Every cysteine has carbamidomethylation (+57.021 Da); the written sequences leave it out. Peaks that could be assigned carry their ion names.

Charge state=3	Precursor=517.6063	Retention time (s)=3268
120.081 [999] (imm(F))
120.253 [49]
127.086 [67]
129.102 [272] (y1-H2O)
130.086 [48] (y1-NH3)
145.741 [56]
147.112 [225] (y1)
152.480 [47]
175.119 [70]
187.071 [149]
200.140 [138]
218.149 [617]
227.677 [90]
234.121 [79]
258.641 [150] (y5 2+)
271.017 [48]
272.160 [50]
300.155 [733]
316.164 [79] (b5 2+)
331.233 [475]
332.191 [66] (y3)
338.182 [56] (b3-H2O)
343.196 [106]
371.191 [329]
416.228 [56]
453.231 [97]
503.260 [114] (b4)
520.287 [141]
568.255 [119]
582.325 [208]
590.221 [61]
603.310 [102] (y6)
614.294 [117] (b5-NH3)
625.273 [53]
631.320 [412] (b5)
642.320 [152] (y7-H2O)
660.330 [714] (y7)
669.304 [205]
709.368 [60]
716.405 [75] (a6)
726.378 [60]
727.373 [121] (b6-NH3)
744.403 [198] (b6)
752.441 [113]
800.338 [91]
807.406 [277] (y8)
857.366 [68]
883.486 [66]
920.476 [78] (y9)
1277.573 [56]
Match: (+43.01)-SPKFQLFGSPSGQK
Probability: 65%
Other possibilities: SPK(+43.01)FQLFGSPSGQK [20%]
Source protein: Lactotransferrin (LTF, P02788) | Residues: 302-315 | Species: Homo sapiens | Precursor neutral mass: 1549.797 Da

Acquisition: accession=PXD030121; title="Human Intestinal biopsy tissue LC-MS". Species sampled: Homo sapiens. Sample conditions: material: colon biopsy tissue; clinical group: severe ulcerative colitis; treatment: none (no infliximab history). Protease: trypsin. Mass spectrometer: Orbitrap Exploris 480. Fragmentation method: HCD.